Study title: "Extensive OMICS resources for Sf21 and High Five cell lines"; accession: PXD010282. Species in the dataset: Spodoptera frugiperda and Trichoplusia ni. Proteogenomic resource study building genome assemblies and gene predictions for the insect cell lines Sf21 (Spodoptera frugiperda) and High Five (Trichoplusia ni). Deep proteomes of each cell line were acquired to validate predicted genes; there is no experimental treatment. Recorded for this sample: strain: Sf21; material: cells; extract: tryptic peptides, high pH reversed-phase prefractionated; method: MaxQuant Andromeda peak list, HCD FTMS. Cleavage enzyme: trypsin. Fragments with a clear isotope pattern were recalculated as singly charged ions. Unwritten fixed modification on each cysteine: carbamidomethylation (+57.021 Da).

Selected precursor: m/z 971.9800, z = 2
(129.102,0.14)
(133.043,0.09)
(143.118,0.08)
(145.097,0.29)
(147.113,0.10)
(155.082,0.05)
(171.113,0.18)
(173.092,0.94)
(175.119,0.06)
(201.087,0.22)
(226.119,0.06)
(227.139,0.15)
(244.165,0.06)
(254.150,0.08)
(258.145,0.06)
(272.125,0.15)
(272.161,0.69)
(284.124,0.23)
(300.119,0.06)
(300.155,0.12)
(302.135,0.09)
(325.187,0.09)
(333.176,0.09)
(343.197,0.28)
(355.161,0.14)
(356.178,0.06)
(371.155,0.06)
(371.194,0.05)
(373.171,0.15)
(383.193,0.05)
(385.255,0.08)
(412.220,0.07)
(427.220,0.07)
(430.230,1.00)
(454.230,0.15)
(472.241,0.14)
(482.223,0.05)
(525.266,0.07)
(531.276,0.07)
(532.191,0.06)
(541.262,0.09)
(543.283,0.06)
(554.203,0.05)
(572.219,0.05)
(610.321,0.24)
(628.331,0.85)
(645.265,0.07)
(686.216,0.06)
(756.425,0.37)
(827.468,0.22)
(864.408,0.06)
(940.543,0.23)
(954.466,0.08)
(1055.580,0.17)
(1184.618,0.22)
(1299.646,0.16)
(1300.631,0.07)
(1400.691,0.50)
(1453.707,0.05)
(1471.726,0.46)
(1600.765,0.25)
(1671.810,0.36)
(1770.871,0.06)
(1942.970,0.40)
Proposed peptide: TAVAEATDEDLAKPTPGEK
Assignment confidence: 0.99
Other contenders: n/a
Modified residues: none; Calculated mass: 1941.9531 Da; Matched intensity: 87%; Bond coverage: 16 of 18; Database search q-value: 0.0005; Measured neutral mass: 1941.945 Da; Residues the ladder does not order: T1-A2, G17-E18
Explained peaks: y1-H2O at 129.102, internal AV-CO at 143.118, a2 at 145.097, y1 at 147.113, b2-H2O at 155.082, internal AV at 171.113, b2 at 173.092, internal AE at 201.087, a3 at 244.165, b3-H2O at 254.150, y2-H2O at 258.145, internal AEA at 272.125, b3 at 272.161, internal PGE at 284.124, internal VAE at 300.155, internal EAT at 302.135, b4-H2O at 325.187, y3 at 333.176, b4 at 343.197, internal AVAE at 371.194, internal AEAT at 373.171, y4-H2O at 412.220, y4 at 430.230, b5-H2O at 454.230, b5 at 472.241, internal PTPGE at 482.223, b6-H2O at 525.266, y5 at 531.276, b6 at 543.283, y6-H2O at 610.321, y6 at 628.331, y7 at 756.425, y8 at 827.468, y9 at 940.543, y10 at 1055.580, y11 at 1184.618, y12 at 1299.646, y13 at 1400.691, y14-H2O at 1453.707, y14 at 1471.726, y15 at 1600.765, y16 at 1671.810, y17 at 1770.871, p at 1942.970